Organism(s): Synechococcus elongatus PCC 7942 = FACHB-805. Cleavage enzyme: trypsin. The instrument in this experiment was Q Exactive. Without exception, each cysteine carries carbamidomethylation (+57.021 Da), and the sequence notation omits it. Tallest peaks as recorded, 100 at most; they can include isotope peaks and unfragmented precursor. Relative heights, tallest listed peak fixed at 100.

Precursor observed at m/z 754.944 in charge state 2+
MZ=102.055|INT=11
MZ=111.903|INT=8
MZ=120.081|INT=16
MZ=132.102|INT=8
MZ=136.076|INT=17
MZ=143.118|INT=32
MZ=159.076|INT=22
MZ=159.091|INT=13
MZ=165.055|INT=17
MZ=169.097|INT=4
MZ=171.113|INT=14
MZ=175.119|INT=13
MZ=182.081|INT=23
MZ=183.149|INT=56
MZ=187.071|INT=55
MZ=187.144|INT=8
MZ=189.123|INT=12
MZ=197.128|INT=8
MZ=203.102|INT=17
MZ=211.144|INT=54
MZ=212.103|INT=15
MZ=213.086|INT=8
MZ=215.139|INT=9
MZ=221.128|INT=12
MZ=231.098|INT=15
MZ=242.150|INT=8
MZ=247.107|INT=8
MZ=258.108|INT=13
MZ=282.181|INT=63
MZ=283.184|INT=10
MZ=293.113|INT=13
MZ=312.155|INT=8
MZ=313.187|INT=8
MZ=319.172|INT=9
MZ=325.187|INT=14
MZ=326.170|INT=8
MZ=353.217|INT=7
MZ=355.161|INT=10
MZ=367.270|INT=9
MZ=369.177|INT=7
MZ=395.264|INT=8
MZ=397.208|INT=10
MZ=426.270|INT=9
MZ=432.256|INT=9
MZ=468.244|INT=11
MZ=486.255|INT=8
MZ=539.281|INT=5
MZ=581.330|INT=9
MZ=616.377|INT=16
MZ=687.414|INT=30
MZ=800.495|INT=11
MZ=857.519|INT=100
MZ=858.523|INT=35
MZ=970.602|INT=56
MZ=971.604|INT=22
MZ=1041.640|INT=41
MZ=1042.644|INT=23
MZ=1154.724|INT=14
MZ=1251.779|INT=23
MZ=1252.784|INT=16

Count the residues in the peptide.
The peptide has 16 residues.

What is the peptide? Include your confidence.
* DAAPLAIGLAALLGSR (confidence 99%)

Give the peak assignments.
175.119 = y1; 319.172 = y3; 432.256 = y4; 616.377 = y6; 687.414 = y7; 800.495 = y8; 857.519 = y9; 970.602 = y10; 1041.640 = y11; 1154.724 = y12; 1251.779 = y13; 187.071 = b2; 258.108 = b3; 355.161 = b4; 468.244 = b5; 539.281 = b6; 159.076 = a2; 143.118 = int IG-CO; 169.097 = int AP; 171.113 = int IG; 183.149 = int PL-CO; 211.144 = int PL; 242.150 = int AIG; 282.181 = int APL; 313.187 = int GLAA; 353.217 = int AAPL; 395.264 = int PLAI; 283.184 = int APL M+1; 858.523 = y9 M+1; 971.604 = y10 M+1; 1042.644 = y11 M+1; 1252.784 = y13 M+1